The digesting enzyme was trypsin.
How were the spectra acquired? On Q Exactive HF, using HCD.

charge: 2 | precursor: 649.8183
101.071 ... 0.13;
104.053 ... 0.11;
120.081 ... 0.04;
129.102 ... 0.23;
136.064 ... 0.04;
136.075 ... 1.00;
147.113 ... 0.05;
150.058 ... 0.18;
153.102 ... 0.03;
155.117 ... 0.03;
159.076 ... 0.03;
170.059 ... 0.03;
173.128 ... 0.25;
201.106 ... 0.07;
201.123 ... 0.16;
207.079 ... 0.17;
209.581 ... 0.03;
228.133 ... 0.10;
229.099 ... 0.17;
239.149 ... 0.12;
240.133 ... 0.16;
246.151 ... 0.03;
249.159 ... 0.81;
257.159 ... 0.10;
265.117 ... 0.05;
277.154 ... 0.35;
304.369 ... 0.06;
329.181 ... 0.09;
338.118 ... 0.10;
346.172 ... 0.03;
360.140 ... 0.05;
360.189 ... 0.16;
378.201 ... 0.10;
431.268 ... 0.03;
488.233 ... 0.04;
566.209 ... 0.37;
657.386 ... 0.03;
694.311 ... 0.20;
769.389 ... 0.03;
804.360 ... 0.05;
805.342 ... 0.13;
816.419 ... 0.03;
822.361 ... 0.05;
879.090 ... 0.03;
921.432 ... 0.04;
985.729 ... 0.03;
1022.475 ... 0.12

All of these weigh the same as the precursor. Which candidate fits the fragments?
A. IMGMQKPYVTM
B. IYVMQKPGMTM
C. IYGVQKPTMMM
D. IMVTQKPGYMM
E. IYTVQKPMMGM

E.

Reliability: very high
Marked peaks: 101.071: Q immonium, 104.053: M immonium, 136.075: Y immonium, 150.058: y1, 173.128: int TV-CO, 201.106: int PM-CO, 201.123: int TV, 207.079: y2, 228.133: int VQ, 229.099: int PM, 249.159: a2, 257.159: int QK, 265.117: int YT, 277.154: b2, 329.181: int TVQ, 338.118: y3, 360.140: int PMM, 360.189: b3-H2O, 378.201: b3, 488.233: int KPMM, 566.209: y5, 694.311: y6, 805.342: y7-NH3, 822.361: y7, 921.432: y8, 1022.475: y9